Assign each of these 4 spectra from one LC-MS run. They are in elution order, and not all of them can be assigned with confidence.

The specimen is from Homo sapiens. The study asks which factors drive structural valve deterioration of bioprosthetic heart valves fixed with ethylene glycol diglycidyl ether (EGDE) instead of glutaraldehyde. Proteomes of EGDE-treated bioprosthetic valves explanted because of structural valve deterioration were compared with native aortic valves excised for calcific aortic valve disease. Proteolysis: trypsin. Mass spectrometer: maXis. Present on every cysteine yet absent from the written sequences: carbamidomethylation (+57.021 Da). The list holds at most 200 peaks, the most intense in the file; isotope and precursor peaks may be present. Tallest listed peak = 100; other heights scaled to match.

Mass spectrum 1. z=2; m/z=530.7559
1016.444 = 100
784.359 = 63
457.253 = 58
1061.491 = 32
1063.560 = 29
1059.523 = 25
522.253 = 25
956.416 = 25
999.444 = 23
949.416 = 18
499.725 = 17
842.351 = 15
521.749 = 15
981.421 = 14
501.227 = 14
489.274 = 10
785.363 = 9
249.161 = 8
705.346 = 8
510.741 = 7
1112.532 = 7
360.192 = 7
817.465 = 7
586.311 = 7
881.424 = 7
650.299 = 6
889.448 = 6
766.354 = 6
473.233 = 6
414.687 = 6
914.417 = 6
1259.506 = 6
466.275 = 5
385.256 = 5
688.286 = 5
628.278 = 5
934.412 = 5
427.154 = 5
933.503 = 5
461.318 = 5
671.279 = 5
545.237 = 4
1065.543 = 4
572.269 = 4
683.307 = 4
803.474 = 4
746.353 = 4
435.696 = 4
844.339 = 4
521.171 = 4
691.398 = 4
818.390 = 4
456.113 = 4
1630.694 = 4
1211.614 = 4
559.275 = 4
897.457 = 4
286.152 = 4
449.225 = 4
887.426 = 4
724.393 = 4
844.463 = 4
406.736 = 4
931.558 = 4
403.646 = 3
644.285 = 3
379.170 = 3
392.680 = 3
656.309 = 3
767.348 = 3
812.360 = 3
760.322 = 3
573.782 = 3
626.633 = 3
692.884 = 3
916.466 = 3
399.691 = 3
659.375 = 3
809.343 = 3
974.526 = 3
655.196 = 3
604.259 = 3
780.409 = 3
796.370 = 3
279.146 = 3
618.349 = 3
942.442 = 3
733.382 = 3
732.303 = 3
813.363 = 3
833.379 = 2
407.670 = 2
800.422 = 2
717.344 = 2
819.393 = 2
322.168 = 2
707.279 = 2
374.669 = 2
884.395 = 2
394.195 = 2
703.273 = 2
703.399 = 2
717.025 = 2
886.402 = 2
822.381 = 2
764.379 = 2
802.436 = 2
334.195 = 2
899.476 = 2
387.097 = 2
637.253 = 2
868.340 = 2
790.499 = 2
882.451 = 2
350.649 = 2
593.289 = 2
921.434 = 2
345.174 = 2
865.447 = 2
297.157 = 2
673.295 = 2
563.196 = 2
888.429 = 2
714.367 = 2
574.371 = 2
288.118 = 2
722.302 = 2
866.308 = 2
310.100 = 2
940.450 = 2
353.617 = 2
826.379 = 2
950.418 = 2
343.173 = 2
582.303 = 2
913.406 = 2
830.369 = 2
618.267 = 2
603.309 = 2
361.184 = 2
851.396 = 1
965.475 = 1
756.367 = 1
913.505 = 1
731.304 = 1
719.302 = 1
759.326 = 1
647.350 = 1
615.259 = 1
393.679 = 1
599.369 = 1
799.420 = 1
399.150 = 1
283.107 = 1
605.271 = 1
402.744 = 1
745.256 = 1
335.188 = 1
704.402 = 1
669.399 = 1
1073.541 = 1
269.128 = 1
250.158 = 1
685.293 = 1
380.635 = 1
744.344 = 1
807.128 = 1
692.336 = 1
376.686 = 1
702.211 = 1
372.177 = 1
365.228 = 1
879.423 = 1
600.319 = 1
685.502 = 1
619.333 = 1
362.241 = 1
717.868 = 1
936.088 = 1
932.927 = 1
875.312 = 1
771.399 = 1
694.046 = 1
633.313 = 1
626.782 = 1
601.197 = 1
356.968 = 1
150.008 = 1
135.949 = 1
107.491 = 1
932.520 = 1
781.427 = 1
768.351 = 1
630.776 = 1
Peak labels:
360.192  y3
457.253  y4
572.269  y5
784.359  y7
392.680  y7++
897.457  y8
449.225  y8++
604.259  b5
886.402  b8
343.173  y3-NH3
656.309  y6-NH3
766.354  y7-H2O
879.423  y8-H2O
683.307  b6-H2O
249.161  a2
521.749  prec-H2O++
522.253  prec-NH3++
785.363  y7 isotope
Candidate: YIE[Dehydrated]TDPANR
Match confidence: 50%
Other candidates: YIET[Dehydrated]DPANR 35%
The doubt is over which residue is modified.

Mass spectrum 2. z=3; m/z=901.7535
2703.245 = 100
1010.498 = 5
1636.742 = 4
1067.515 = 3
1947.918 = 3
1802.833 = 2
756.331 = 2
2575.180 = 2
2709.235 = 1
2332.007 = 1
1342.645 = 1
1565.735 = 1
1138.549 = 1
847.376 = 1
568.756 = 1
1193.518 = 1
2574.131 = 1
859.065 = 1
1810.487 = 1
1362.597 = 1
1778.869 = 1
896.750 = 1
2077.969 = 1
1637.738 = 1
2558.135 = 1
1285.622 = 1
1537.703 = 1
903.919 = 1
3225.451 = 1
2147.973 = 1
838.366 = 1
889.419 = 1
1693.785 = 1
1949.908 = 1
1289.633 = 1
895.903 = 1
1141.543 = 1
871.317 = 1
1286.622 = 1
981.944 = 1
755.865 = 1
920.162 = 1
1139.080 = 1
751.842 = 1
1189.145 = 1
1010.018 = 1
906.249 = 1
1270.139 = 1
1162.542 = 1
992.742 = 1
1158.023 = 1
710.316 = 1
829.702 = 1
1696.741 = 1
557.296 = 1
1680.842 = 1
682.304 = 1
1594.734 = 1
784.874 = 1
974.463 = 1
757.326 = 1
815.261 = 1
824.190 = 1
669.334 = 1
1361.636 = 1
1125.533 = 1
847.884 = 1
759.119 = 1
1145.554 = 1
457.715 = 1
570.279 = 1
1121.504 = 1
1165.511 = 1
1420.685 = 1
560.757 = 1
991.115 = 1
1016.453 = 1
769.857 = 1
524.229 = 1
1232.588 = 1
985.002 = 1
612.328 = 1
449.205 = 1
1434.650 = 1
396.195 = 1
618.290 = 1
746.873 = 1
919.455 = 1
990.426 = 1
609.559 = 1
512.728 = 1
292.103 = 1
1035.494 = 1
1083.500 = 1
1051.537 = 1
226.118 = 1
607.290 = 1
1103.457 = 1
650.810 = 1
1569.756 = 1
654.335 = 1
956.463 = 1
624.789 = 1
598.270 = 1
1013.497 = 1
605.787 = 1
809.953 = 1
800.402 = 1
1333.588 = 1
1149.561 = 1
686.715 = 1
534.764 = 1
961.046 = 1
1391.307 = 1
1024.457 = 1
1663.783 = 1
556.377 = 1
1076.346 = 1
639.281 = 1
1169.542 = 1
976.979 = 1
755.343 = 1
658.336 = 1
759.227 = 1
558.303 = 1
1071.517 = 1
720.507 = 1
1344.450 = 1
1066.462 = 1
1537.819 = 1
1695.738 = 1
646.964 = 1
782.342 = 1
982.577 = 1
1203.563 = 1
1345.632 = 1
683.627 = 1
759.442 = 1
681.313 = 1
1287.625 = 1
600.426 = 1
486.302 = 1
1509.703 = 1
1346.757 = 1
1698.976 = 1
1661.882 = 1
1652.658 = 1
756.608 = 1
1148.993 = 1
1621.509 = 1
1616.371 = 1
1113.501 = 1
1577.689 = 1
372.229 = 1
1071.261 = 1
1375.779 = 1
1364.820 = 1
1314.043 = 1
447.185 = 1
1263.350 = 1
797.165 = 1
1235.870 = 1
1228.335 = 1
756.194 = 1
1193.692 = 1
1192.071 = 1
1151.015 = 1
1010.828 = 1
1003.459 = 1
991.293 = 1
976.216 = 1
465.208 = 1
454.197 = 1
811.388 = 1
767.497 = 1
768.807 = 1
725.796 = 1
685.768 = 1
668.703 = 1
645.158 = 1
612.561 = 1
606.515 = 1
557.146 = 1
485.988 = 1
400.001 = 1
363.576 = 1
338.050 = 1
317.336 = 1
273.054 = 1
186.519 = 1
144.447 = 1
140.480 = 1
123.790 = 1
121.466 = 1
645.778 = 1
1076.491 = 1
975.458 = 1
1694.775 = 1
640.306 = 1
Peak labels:
372.229  y4
557.296  y6
800.402  y9
1010.498  y11
1067.515  y12
1138.549  y13
1285.622  y14
1342.645  y15
755.865  y17++
889.419  y20++
1947.918  y22
974.463  y22++
1145.554  y25++
2575.180  y28
859.065  y28+++
756.331  b8
568.756  b12++
1193.518  b13
1361.636  b15
681.313  b15++
1636.742  b18
1693.785  b19
847.376  b19++
895.903  b20++
1016.453  b23++
2332.007  b26
654.335  y7-H2O
746.873  y17-H2O++
1663.783  y19-NH3
2558.135  y28-NH3
838.366  b19-H2O++
1158.023  b26-NH3++
2703.245  prec
558.303  y6 isotope
847.884  b19++ isotope
1286.622  y14 isotope
1287.625  y14 2nd isotope
1637.738  b18 isotope
1694.775  b19 isotope
Candidate: GAP[Oxidation]GDRGEP[Oxidation]GPP[Oxidation]GPAGFAGPP[Oxidation]GADGQPGAK
Match confidence: 15%
Other candidates: GAP[Oxidation]GDRGEP[Oxidation]GPP[Oxidation]GPAGFAGPPGADGQP[Oxidation]GAK 15%; other 70%
The doubt is over which residue is modified.

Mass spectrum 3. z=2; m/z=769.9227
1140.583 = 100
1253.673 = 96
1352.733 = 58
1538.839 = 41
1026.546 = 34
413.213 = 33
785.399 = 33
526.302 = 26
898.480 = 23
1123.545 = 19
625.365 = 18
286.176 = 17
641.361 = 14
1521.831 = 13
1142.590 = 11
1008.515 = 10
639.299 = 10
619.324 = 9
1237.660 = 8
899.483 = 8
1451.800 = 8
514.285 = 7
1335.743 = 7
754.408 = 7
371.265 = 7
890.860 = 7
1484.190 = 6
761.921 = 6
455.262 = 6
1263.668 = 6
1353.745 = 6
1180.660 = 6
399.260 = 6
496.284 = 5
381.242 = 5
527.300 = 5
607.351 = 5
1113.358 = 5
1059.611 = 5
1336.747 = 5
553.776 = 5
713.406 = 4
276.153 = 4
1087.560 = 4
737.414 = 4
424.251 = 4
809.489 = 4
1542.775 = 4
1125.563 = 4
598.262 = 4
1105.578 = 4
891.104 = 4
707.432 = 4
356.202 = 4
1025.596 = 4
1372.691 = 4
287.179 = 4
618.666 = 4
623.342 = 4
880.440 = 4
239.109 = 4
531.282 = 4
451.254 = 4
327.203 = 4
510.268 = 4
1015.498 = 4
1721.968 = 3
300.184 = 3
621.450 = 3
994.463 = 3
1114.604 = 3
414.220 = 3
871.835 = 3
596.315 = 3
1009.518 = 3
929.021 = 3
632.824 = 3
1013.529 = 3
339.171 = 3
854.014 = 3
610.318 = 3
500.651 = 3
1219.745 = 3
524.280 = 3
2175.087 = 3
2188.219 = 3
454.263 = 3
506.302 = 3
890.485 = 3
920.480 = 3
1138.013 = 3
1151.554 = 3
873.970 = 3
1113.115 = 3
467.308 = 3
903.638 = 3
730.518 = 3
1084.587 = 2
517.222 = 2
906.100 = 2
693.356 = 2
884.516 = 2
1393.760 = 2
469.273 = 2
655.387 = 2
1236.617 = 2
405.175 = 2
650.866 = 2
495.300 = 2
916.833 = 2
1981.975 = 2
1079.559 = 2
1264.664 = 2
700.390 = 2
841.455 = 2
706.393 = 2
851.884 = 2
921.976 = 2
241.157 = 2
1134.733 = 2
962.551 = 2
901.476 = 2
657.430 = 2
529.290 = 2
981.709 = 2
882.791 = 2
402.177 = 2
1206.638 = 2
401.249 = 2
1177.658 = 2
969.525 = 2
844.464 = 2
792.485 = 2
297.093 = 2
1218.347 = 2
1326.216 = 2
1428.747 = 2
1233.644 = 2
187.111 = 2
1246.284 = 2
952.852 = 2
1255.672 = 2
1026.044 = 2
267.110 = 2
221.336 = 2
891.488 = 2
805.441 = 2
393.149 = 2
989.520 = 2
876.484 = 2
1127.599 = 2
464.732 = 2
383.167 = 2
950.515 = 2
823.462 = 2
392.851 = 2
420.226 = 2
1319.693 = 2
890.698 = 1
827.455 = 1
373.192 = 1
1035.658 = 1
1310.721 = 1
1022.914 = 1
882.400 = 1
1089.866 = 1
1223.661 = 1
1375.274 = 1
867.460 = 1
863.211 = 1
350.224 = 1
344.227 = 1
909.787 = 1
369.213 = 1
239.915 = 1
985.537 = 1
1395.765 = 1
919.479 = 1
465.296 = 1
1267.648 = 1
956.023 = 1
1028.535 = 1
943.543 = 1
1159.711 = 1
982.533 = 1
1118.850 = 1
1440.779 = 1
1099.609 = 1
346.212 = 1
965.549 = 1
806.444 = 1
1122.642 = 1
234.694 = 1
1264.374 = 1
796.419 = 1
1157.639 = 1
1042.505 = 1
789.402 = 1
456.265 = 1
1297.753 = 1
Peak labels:
276.153  y2
413.213  y3
526.302  y4
625.365  y5
785.399  y6
898.480  y7
1026.546  y8
1140.583  y9
1253.673  y10
1352.733  y11
1451.800  y12
286.176  b3
399.260  b4
641.361  b6
607.351  y5-H2O
1123.545  y9-NH3
737.414  b7-NH3
371.265  a4
1538.839  prec
267.110  internal HE
327.203  internal VLN
373.192  internal LCV
402.177  internal QLC
455.262  internal VLNQ
469.273  internal LNQL
287.179  b3 isotope
414.220  y3 isotope
456.265  internal VLNQ isotope
899.483  y7 isotope
1353.745  y11 isotope
Candidate: SVVLNQLCVLHEK
Match confidence: 99%

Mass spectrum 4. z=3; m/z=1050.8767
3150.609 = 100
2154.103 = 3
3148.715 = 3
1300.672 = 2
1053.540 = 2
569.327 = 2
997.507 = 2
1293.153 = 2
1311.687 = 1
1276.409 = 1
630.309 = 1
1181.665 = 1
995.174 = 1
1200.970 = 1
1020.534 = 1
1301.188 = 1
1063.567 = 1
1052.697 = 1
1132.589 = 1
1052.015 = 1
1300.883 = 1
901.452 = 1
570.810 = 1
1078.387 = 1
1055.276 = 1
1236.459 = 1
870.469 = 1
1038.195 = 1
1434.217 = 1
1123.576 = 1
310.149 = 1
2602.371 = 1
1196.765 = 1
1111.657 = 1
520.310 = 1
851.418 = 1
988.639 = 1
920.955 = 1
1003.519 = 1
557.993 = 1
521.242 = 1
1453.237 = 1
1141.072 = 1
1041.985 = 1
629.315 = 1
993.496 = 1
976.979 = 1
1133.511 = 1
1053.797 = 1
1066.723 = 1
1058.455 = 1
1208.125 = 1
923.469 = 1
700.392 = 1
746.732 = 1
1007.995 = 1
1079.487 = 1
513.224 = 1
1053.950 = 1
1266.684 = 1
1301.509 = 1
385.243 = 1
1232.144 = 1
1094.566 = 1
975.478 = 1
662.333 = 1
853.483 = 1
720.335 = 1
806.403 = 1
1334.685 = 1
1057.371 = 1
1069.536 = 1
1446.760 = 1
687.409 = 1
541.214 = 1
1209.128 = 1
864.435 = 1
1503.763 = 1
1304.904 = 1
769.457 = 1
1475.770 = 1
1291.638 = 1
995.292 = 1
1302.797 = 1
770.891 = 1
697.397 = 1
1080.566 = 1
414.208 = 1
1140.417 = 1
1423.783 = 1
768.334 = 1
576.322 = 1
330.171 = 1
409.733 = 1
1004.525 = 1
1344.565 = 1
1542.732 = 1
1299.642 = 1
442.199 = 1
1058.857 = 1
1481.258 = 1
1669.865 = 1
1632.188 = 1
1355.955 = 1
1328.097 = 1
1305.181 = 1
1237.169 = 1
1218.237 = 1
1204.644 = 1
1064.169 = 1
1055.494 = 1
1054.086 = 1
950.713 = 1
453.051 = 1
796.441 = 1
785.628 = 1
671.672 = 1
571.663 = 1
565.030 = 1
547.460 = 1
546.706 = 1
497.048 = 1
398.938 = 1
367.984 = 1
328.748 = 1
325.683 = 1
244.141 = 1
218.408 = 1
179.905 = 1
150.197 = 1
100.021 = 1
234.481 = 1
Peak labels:
569.327  y5
769.457  y7
1181.665  y11
1423.783  y13
1141.072  y22++
1434.217  y27++
385.243  b4
864.435  b17++
920.955  b18++
2154.103  b21
1291.638  b25++
1453.237  b28++
853.483  b8-NH3
976.979  b19-NH3++
3150.609  prec
Candidate: AVLTIDEKGTEAAGAMFLEAIPMSIPPEVK with a sodium ion in place of a proton (+21.982 Da); the site is not settled
Match confidence: 40%
Other candidates: other 60%